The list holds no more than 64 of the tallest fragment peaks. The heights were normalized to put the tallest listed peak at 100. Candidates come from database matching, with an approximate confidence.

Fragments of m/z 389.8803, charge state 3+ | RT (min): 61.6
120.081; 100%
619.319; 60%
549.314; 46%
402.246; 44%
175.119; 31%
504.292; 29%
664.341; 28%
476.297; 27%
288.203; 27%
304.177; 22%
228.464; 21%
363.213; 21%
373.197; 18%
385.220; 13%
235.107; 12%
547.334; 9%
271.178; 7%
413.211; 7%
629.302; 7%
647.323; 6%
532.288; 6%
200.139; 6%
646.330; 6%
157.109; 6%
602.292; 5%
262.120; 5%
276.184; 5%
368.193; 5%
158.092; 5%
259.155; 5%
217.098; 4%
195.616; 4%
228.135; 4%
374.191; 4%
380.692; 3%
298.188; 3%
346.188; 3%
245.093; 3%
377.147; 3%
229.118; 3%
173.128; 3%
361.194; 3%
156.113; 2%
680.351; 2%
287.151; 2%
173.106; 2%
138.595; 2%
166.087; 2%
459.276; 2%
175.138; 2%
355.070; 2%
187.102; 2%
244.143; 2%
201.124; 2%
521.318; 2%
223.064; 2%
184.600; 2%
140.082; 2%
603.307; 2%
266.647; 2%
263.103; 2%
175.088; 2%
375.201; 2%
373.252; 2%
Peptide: RFSLDFNLR
Assignment confidence: 99%
Error: -0.5 ppm
Intensity explained: 83%
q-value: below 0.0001
Stretches of unproven order: R1-F2, S3-L4
Fragment annotation:
175.12  y1
288.20  y2
402.25  y3
549.31  y4
664.34  y5
304.18  b2
504.29  b4
619.32  b5
157.11  y1-H2O
158.09  y1-NH3
271.18  y2-NH3
385.22  y3-NH3
532.29  y4-NH3
266.65  y4-NH3^2
646.33  y5-H2O
287.15  b2-NH3
373.20  b3-H2O
187.10  b3-H2O^2
602.29  b5-NH3
276.18  a2
363.21  a3
476.30  a4
173.13  internal-SL-CO
200.14  internal-NL-CO
201.12  internal-SL
217.10  internal-FS-H2O
228.14  internal-NL
229.12  internal-LD
235.11  internal-FS
262.12  internal-FN
263.10  internal-DF
375.20  internal-FNL
377.15  internal-DFN
120.08  imm F

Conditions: Organism of origin: Homo sapiens. Sample conditions: strain: HEK-293T; material: nuclear extract; extract: mNeonGreen-Trap immunoprecipitation. Proteolysis was carried out with trypsin. Fragmentation: HCD; instrument: Orbitrap Exploris 480.